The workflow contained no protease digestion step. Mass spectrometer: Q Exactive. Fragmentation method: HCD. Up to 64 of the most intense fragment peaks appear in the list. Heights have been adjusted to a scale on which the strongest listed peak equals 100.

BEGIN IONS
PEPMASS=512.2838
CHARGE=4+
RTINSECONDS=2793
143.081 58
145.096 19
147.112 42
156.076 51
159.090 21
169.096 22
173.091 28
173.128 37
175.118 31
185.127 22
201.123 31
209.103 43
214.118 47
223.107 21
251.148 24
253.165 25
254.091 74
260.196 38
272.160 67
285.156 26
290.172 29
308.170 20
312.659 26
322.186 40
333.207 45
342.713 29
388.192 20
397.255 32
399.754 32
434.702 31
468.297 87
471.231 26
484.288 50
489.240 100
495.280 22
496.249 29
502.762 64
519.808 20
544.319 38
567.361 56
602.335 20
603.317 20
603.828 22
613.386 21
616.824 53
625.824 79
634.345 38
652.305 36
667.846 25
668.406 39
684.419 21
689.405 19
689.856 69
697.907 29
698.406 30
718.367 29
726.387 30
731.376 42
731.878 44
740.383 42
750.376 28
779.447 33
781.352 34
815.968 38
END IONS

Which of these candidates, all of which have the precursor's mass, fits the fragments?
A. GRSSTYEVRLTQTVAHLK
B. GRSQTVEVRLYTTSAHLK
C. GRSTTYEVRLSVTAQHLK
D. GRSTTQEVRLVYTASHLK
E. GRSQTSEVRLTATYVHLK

Result: A, GRSSTYEVRLTQTVAHLK.

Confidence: firm
Ion assignments: 147.112 (y1); 260.196 (y2); 397.255 (y3); 468.297 (y4); 567.361 (y5); 668.406 (y6); 697.907 (y12(2+)); 779.447 (y13(2+)); 388.192 (b4); 489.240 (b5); 652.305 (b6); 781.352 (b7); 625.824 (b11(2+)); 689.856 (b12(2+)); 740.383 (b13(2+)); 689.405 (y12-17(2+)); 471.231 (b5-18); 616.824 (b11-18(2+)); 731.376 (b13-18(2+)); 272.160 (int. TVA); 308.170 (int. VAH); 322.186 (int. AHL); 698.406 (y12(2+)+i); 731.878 (b13-18(2+)+i)